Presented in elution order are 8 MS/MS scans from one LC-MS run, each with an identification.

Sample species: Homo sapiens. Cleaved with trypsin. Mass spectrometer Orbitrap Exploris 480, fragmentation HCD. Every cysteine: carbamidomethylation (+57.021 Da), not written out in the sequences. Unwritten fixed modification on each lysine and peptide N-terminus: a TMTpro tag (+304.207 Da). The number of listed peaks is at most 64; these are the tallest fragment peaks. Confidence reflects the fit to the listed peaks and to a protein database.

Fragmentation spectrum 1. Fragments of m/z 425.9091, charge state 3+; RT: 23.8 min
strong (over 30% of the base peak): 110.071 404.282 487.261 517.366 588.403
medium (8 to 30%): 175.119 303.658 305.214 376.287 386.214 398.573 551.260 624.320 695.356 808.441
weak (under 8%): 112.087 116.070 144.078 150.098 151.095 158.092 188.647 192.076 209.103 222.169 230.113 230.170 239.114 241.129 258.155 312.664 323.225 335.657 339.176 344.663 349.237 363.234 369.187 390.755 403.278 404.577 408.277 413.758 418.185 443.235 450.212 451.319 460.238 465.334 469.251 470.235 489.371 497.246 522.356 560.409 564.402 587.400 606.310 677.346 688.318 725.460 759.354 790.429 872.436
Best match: VIAHTQM(ox)R [very high, 99%]
Assigned peaks: 110.07 H immonium; 112.09 R-17 immonium; 158.09 y1-17; 175.12 y1; 209.10 internal AH; 230.11 y5^3; 239.11 internal HT; 258.16 y2-64; 305.21 intact tag; 312.66 y5-64^2; 335.66 y5-18^2; 344.66 y5^2; 363.23 b4^2; 376.29 a1; 386.21 y3-64; 404.28 b1; 404.58 p-64^3; 413.76 b5^2; 450.21 y3; 487.26 y4-64; 489.37 a2; 517.37 b2; 551.26 y4; 560.41 a3; 588.40 b3; 624.32 y5-64; 688.32 y5; 695.36 y6-64; 725.46 b4; 759.35 y6; 808.44 y7-64; 872.44 y7

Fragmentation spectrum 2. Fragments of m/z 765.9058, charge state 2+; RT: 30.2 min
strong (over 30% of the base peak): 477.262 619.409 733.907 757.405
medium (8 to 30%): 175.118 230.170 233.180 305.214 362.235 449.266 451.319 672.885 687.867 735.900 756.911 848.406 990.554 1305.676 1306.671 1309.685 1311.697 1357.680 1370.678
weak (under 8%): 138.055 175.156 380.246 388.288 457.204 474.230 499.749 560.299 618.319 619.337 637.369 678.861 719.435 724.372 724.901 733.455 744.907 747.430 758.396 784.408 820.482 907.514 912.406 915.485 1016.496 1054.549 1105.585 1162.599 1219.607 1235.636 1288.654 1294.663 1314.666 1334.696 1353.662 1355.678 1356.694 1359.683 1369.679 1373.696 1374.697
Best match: GDM(ox)SSNPAK [very high, 99%]
Assigned peaks: 305.21 intact tag; 362.24 b1; 449.27 a2; 451.32 y1; 477.26 b2; 560.30 b3-64; 619.41 y3; 733.46 y4; 733.91 p-64^2; 820.48 y5; 848.41 b6-64; 907.51 y6; 912.41 b6; 990.55 y7-64; 1016.50 b8-64; 1054.55 y7; 1105.59 y8-64

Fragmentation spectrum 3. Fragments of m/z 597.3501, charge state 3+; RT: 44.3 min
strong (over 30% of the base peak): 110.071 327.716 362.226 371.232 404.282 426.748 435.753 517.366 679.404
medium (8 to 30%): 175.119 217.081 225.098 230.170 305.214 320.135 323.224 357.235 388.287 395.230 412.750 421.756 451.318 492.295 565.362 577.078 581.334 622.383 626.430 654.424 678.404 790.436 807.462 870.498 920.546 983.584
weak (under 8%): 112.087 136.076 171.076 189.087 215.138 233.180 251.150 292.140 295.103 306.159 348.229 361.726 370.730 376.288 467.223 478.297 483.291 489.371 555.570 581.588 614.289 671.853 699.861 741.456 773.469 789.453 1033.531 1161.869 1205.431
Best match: VIHSELQGGNK [very high, 99%]
Assigned peaks: 110.07 H immonium; 189.09 internal SE-28; 217.08 internal SE; 225.10 internal HS; 251.15 internal IH; 305.21 intact tag; 327.72 b3^2; 362.23 b4-18^2; 371.23 b4^2; 376.29 a1; 404.28 b1; 426.75 b5-18^2; 435.75 b5^2; 451.32 y1; 467.22 internal IHSE; 483.29 b6-18^2; 489.37 a2; 492.30 b6^2; 517.37 b2; 565.36 y2; 622.38 y3; 626.43 a3; 654.42 b3; 679.40 y4; 741.46 b4; 790.44 y5-17; 807.46 y5; 870.50 b5; 920.55 y6; 983.58 b6

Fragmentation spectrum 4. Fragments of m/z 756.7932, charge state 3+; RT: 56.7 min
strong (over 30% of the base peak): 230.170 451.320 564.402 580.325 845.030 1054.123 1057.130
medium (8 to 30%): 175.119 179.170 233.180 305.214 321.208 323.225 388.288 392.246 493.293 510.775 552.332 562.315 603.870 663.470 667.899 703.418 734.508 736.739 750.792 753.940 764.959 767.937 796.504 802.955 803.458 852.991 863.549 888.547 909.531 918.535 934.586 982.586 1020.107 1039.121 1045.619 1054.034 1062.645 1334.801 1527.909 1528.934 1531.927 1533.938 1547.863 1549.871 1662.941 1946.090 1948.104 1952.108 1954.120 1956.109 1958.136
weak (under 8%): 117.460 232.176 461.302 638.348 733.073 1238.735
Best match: STSPPKQAEAVLK [very high, 99%]
Assigned peaks: 305.21 intact tag; 392.25 b1; 451.32 y1; 493.29 b2; 552.33 a3; 562.32 b3-18; 564.40 y2; 580.33 b3; 603.87 b6^2; 663.47 y3; 667.90 b7^2; 703.42 b8^2; 734.51 y4; 750.79 p-18^3; 767.94 b9^2; 796.50 y9^2; 803.46 b10^2; 845.03 y10^2; 852.99 b11^2; 863.55 y5; 888.55 y11^2; 909.53 b12^2; 934.59 y6; 1045.62 y7-17; 1062.65 y7; 1334.80 b7

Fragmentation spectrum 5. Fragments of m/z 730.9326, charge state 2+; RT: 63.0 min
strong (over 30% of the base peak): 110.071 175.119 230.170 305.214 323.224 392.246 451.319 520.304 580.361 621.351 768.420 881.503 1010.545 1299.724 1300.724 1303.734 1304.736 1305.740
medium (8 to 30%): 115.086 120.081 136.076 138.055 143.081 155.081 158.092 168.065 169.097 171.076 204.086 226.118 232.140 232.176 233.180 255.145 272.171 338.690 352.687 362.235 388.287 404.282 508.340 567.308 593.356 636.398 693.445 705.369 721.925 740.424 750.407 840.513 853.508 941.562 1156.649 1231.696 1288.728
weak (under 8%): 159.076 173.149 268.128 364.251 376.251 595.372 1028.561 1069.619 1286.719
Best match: SQTFLEK [very high, 99%]
Assigned peaks: 120.08 F immonium; 305.21 intact tag; 364.25 a1; 392.25 b1; 451.32 y1; 520.30 b2; 580.36 y2; 593.36 a3; 621.35 b3; 693.45 y3; 721.93 p-18^2; 740.42 a4; 750.41 b4-18; 768.42 b4; 840.51 y4; 853.51 a5; 881.50 b5; 941.56 y5; 1010.55 b6; 1069.62 y6

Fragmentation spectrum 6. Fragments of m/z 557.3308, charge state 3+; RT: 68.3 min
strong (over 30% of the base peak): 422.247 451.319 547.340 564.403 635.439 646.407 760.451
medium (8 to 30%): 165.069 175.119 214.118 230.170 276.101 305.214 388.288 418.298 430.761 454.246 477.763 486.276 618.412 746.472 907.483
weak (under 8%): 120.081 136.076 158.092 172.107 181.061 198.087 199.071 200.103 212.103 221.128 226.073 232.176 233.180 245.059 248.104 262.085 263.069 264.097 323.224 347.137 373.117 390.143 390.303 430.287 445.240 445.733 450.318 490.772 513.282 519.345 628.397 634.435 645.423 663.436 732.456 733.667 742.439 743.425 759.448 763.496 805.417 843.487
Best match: LEVNM(ox)QALK [very high, 99%]
Assigned peaks: 172.11 internal QA-28; 200.10 internal QA; 214.12 internal VN; 248.10 internal M(ox)Q-28; 262.09 internal NM(ox); 276.10 internal M(ox)Q; 305.21 intact tag; 347.14 internal M(ox)QA; 390.14 internal NM(ox)Q; 390.30 a1; 418.30 b1; 451.32 y1; 519.35 a2; 547.34 b2; 564.40 y2; 618.41 a3; 628.40 b3-18; 635.44 y3; 646.41 b3; 732.46 a4; 742.44 b4-18; 743.43 b4-17; 746.47 y4-17; 760.45 b4; 763.50 y4; 843.49 b5-64; 907.48 b5

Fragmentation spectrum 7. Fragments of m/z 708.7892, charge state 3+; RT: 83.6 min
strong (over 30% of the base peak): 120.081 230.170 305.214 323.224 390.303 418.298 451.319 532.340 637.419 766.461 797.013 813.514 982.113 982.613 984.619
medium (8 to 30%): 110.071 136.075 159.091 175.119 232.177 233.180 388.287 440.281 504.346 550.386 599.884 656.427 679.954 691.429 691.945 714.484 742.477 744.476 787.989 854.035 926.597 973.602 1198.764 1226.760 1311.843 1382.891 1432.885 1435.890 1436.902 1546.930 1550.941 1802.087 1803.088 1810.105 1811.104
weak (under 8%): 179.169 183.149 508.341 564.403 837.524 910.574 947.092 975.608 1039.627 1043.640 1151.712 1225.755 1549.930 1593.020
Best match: INPLALKESVK [very high, 99%]
Assigned peaks: 305.21 intact tag; 390.30 a1; 418.30 b1; 451.32 y1; 504.35 a2; 532.34 b2; 550.39 y2; 599.88 y5^2; 637.42 y3; 656.43 y6^2; 679.95 b7^2; 691.95 y7^2; 714.48 a4; 742.48 b4; 744.48 b8^2; 766.46 y4; 787.99 b9^2; 797.01 y9^2; 813.51 b5; 837.52 b10^2; 854.04 y10^2; 926.60 b6; 1198.76 y5; 1311.84 y6; 1382.89 y7; 1593.02 y9

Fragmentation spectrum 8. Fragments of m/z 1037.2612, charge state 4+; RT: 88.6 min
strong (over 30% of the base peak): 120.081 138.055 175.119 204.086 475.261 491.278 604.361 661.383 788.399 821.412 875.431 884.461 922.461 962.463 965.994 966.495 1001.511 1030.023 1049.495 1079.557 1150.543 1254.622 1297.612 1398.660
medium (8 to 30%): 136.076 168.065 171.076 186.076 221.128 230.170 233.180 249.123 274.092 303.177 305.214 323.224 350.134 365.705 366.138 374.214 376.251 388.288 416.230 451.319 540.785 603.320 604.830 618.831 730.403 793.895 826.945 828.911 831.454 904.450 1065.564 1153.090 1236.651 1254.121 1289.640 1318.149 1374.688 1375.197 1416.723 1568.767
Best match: ADIGCTPGSGKDYAGVFSDAGLTFTSSSGQQTAQR [very high, 99%]
Assigned peaks: 120.08 F immonium; 136.08 Y immonium; 175.12 y1; 221.13 internal TF-28; 249.12 internal TF; 303.18 y2; 305.21 intact tag; 350.13 internal DYA; 374.21 y3; 376.25 b1; 475.26 y4; 491.28 b2; 603.32 y5; 604.36 b3; 661.38 b4; 788.40 y7; 821.41 b5; 826.95 b11^2; 875.43 y8; 884.46 b12^2; 904.45 b6-18; 922.46 b6; 962.46 y9; 965.99 b13^2; 966.50 b13^2 13C; 1001.51 b14^2; 1030.02 b15^2; 1049.50 y10; 1079.56 b16^2; 1150.54 y11; 1153.09 b17^2; 1254.12 b19^2; 1254.62 b19^2 13C; 1289.64 b20^2; 1297.61 y12; 1318.15 b21^2; 1374.69 b22^2; 1375.20 b22^2 13C; 1398.66 y13; 1568.77 y15